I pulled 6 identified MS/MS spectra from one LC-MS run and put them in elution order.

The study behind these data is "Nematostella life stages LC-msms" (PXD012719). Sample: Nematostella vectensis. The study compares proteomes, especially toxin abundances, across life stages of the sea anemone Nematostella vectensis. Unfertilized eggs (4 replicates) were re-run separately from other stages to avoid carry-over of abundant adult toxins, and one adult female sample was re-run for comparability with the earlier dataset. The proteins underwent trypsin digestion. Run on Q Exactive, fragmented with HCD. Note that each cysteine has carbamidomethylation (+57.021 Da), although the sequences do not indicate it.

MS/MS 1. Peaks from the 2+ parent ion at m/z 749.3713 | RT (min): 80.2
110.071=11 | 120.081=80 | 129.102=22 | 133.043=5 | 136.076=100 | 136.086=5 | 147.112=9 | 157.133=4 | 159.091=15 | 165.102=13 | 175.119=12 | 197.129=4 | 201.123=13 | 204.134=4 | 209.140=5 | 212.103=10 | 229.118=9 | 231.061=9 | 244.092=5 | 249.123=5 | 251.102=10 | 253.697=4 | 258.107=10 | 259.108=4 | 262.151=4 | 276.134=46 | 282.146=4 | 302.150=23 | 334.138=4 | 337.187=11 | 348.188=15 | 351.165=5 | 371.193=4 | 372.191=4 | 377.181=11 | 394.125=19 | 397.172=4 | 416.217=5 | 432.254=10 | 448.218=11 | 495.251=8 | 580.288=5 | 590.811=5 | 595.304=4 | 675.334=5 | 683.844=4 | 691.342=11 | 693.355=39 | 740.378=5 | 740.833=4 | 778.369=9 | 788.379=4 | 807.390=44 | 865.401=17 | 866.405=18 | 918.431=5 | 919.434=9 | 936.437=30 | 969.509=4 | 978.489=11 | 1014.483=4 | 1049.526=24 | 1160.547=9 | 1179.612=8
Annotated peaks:
* 147.11 = y1
* 348.19 = y3
* 495.25 = y4
* 693.36 = y6
* 807.39 = y7
* 936.44 = y8
* 1049.53 = y9
* 448.22 = b4
* 129.10 = y1-H2O
* 675.33 = y6-H2O
* 918.43 = y8-H2O
* 1160.55 = y10-NH3
* 580.29 = y10-H2O++
* 302.15 = b3-H2O
* 371.19 = internal QIE
* 377.18 = internal TFQ
* 120.08 = Imm-F
* 919.43 = y8-H2O isotope
Plausible peptides:
- ATFQIENPTFNSK selected as M+1 (confidence 0.99)

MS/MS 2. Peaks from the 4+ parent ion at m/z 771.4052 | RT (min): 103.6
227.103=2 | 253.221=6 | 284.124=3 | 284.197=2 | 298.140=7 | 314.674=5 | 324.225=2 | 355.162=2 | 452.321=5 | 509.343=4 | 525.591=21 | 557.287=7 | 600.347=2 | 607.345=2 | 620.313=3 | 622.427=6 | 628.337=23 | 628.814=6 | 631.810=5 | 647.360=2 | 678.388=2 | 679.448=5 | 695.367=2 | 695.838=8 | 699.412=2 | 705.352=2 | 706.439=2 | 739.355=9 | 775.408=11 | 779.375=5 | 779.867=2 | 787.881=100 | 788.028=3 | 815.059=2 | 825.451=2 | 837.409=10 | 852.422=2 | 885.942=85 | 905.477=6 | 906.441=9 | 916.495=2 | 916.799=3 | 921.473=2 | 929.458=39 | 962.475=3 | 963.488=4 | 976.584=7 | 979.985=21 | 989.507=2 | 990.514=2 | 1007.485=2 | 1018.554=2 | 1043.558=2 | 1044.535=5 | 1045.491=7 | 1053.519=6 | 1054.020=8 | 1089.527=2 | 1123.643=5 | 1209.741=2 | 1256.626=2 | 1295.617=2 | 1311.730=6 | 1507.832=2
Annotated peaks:
* 557.29 = y5
* 631.81 = y11++
* 695.84 = y12++
* 739.36 = y13++
* 787.88 = y14++
* 525.59 = y14+++
* 837.41 = y15++
* 885.94 = y16++
* 929.46 = y17++
* 979.99 = y18++
* 1053.52 = y19++
* 509.34 = b5
* 622.43 = b6
* 679.45 = b7
* 976.58 = b10
* 1123.64 = b11
* 1311.73 = b13
* 779.38 = y14-NH3++
* 647.36 = b13-H2O++
* 1018.55 = b20-H2O++
* 227.10 = internal PE
* 284.12 = internal GPE
* 284.20 = internal LLG
* 298.14 = internal PEA
* 324.23 = internal PLL
* 355.16 = internal GPEA
* 452.32 = internal LKPL
* 607.35 = internal PLLGPE
* 1054.02 = y19++ isotope
Plausible peptides:
- GLKPLLGPEAFTSPVPSQSFMSPRPPMGR selected as M+1 (confidence 0.90)

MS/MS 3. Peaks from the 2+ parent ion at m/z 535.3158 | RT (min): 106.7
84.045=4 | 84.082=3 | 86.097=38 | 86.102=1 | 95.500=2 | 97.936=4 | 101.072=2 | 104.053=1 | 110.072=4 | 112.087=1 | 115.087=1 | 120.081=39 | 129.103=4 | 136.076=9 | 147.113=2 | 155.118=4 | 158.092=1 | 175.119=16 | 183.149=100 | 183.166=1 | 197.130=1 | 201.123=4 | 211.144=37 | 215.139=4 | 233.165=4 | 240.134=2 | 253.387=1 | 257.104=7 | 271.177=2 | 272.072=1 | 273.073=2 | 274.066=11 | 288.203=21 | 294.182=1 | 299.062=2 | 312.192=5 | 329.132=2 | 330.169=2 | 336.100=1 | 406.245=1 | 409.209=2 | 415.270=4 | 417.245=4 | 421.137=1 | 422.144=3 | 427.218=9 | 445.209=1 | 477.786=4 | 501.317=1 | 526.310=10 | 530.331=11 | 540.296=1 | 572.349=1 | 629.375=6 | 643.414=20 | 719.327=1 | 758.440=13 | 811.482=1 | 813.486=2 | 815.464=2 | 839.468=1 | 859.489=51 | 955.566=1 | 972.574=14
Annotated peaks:
* 175.12 = y1
* 288.20 = y2
* 417.25 = y3
* 530.33 = y4
* 643.41 = y5
* 758.44 = y6
* 859.49 = y7
* 972.57 = y8
* 211.14 = b2
* 312.19 = b3
* 427.22 = b4
* 158.09 = y1-NH3
* 271.18 = y2-NH3
* 477.79 = y8-H2O++
* 294.18 = b3-H2O
* 409.21 = b4-H2O
* 183.15 = a2
* 526.31 = parent-H2O++
* 197.13 = internal LT-H2O
* 215.14 = internal LT
* 330.17 = internal LTD
* 84.05 = Imm-E-H2O
* 86.10 = Imm-L/I
* 112.09 = Imm-R-NH3
Plausible peptides:
- PLTDILELR (confidence 0.99)

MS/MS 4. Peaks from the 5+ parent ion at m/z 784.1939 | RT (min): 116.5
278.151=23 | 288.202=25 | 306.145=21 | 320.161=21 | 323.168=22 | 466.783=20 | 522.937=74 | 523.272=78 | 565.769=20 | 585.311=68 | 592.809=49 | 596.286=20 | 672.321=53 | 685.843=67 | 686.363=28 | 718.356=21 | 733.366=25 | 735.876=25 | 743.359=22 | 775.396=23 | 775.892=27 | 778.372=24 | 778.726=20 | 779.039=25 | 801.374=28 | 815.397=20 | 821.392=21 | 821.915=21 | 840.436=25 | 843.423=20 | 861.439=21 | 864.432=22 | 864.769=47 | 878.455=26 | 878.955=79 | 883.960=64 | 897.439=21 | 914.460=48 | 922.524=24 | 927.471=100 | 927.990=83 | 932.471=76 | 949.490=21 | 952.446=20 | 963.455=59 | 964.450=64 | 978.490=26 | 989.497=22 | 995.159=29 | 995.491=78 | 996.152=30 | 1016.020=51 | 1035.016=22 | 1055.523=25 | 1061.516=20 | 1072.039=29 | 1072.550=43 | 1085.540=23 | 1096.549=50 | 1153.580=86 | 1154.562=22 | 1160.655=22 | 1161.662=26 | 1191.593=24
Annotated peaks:
* 592.81 = y10++
* 685.84 = y12++
* 522.94 = y14+++
* 840.44 = y15++
* 883.96 = y16++
* 927.47 = y17++
* 1035.02 = y19++
* 1085.54 = y20++
* 995.16 = y27+++
* 861.44 = b8
* 932.47 = b9
* 775.40 = y14-NH3++
* 843.42 = b8-H2O
* 914.46 = b9-H2O
* 320.16 = internal FTA
* 323.17 = internal PPQ
* 596.29 = internal PPQCI
* 523.27 = y14+++ isotope
* 775.89 = y14-NH3++ isotope
* 995.49 = y27+++ isotope
Plausible peptides:
- LFTALDEAAPPQCIFATNTSSIPVADISSVTNRHDR selected as M+2 (confidence 0.90)

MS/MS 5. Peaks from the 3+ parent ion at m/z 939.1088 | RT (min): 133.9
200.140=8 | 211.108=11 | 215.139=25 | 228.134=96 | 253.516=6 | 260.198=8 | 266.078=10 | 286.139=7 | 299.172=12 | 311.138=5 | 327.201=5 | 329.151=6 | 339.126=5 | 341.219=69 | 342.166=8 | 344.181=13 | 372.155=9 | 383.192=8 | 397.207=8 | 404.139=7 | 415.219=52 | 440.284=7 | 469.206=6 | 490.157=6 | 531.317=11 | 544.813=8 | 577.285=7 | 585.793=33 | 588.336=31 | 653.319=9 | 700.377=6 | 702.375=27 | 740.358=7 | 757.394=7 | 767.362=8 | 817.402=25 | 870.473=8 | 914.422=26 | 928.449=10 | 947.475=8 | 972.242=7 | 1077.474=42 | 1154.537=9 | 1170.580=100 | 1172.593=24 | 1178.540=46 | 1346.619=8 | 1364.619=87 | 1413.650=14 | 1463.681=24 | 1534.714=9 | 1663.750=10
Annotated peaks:
* 260.20 = y2
* 531.32 = y5
* 588.34 = y6
* 702.38 = y7
* 817.40 = y8
* 1170.58 = y11
* 585.79 = y11++
* 1413.65 = y13
* 228.13 = b2
* 341.22 = b3
* 440.28 = b4
* 757.39 = b7
* 870.47 = b8
* 928.45 = y9-NH3
* 577.29 = y11-NH3++
* 211.11 = b2-NH3
* 740.36 = b7-NH3
* 200.14 = a2
* 286.14 = internal VAD
* 327.20 = internal NIV
* 372.16 = internal QDQ
* 404.14 = internal CGW
* 469.21 = internal QDQP
Plausible peptides:
- LNIVADMLCGWQDQPQQDNGPSSKL selected as M+1 (confidence 0.90)
- LNIVADMLCGWQ[Deamidated]DQPQQDNGPSSKL (confidence 0.05)

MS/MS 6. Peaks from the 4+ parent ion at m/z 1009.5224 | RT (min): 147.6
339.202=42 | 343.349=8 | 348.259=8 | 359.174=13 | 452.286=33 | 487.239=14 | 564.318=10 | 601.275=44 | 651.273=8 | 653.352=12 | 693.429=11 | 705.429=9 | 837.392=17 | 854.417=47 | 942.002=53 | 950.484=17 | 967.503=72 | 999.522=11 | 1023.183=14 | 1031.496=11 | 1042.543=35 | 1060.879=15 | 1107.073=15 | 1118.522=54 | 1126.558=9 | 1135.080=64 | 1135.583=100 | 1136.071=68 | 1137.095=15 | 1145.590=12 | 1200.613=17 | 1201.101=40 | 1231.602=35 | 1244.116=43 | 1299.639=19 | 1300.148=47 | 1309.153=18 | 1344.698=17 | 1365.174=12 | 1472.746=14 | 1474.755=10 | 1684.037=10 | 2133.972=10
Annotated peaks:
* 564.32 = y4
* 1031.50 = y8
* 1118.52 = y9
* 1231.60 = y10
* 1344.70 = y11
* 1472.75 = y12
* 942.00 = y16++
* 1042.54 = y18++
* 1135.08 = y20++
* 1200.61 = y21++
* 1244.12 = y22++
* 359.17 = b3
* 487.24 = b4
* 601.28 = b5
* 854.42 = b8
* 967.50 = b9
* 1126.56 = y20-NH3++
* 1299.64 = y23-NH3++
* 837.39 = b8-NH3
* 950.48 = b9-NH3
* 339.20 = internal LPQ
* 452.29 = internal LPQL
* 1135.58 = y20++ isotope
* 1300.15 = y23-NH3++ isotope
Plausible peptides:
- MVQQNPGVLPQLLQSMGQSNPSLLQLISSHQDEFIR selected as M+2 (confidence 0.85)
- MVQQNPGVLPQLLQ[Deamidated]SMGQSNPSLLQLISSHQDEFIR selected as M+1 (confidence 0.05)